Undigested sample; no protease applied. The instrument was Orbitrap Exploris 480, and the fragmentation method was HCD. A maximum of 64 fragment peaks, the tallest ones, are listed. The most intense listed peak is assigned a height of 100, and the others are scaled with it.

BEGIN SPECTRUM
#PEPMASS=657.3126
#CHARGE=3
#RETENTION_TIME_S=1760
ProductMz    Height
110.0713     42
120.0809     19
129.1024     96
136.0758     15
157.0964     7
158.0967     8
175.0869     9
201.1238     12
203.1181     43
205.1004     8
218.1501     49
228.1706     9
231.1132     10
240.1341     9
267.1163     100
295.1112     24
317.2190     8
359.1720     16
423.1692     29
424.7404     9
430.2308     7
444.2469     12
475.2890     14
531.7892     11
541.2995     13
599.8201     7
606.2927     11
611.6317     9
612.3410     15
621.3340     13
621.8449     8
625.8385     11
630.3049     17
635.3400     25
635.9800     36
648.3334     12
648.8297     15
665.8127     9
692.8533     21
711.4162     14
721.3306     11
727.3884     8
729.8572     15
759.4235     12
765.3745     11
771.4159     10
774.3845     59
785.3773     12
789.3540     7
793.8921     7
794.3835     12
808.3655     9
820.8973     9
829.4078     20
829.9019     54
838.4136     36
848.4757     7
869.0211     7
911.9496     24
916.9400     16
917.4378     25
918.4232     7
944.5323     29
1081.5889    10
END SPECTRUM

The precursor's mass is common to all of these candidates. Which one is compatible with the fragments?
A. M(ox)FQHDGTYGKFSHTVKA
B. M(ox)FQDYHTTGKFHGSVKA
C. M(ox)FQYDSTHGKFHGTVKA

The answer is C. Matched b and y ions: 8 for A, 8 for B and 14 for C.

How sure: 0.99
Fragment annotation: [(218.15, "y2 +KA"), (317.22, "y3 +V"), (475.29, "y5 +GT"), (612.34, "y6 +H"), (944.53, "y9 +GKF"), (1081.59, "y10 +H"), (541.30, "y10++"), (635.34, "y12++ +ST"), (692.85, "y13++ +D"), (774.38, "y14++ +Y"), (838.41, "y15++ +Q"), (911.95, "y16++ +F"), (295.11, "b2 +M(ox)F"), (423.17, "b3 +Q"), (201.12, "y2-NH3"), (765.37, "y14-H2O++"), (829.41, "y15-H2O++"), (829.90, "y15-NH3++"), (231.11, "b2-CH4SO"), (359.17, "b3-CH4SO"), (267.12, "a2"), (635.98, "parent-CH4SO+++"), (228.17, "VK internal"), (110.07, "Imm-H"), (120.08, "Imm-F"), (136.08, "Imm-Y")]